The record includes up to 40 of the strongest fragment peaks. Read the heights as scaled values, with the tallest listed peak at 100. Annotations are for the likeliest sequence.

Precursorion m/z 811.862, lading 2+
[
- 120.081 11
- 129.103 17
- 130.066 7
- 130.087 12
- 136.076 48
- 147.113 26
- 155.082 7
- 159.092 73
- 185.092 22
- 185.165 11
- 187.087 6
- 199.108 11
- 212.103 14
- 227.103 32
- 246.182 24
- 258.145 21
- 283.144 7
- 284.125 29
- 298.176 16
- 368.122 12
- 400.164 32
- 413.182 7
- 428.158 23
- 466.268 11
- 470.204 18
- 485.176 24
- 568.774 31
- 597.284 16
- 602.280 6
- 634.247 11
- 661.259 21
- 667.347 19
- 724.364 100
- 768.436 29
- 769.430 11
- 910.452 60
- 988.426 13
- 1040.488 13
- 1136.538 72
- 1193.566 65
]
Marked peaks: 147.113 y1 +K, 246.182 y2 +V, 466.268 y4 +GY, 667.347 y6 +SN, 724.364 y7 +G, 910.452 y8 +W, 1136.538 y10 +PE, 568.774 y10^2, 1193.566 y11 +G, 597.284 y11^2, 129.103 y1-H2O, 130.087 y1-NH3, 155.082 internal GP, 199.108 internal PE-CO, 227.103 internal PE, 284.125 internal GPE, 413.182 internal PEW, 470.204 internal WGPE, 136.076 Y immonium, 159.092 W immonium
Possible sequences:
* (ac)-NSWGPEWGSNGYVK: very strong
Mods: acetylation on the N-terminus | Formula: C74H99N19O23 | Monoisotopic mass: 1621.7161 Da | Organism: Homo sapiens

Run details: Species sampled: Homo sapiens. Cleavage enzyme: trypsin. Fragmentation method: HCD.